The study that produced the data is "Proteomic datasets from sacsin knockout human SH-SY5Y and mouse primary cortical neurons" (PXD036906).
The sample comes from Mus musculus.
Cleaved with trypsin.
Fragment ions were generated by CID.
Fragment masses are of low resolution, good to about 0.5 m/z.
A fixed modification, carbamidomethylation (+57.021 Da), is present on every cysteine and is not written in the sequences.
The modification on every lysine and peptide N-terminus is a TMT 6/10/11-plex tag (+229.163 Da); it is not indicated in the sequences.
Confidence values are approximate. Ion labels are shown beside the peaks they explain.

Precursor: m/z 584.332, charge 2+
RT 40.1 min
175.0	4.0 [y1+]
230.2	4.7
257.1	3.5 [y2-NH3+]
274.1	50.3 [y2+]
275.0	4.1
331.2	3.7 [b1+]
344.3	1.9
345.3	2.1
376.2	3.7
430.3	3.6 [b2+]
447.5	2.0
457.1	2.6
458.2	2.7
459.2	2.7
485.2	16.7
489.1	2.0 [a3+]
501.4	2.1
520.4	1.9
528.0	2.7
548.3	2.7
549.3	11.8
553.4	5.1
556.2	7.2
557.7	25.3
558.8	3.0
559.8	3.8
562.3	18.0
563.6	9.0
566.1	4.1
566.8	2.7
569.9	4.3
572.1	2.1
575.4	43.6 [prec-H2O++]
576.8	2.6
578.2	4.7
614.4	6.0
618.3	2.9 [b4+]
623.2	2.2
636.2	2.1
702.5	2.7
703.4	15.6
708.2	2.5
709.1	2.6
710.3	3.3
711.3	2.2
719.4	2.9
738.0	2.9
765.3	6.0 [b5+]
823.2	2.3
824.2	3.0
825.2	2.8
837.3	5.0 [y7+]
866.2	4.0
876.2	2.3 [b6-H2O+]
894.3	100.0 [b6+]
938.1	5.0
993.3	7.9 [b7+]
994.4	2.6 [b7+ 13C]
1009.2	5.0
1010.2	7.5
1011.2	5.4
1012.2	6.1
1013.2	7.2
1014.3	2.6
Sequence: TVSTFEVR
Probability correct: 0.90
Molecular formula: C49[13C]4H87N12[15N]O16; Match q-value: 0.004; Protein match: EGF domain-specific O-linked N-acetylglucosamine transferase (Eogt, Q8BYW9); Residues: 391-398; Species: Mus musculus; Precursor neutral mass: 1166.649 Da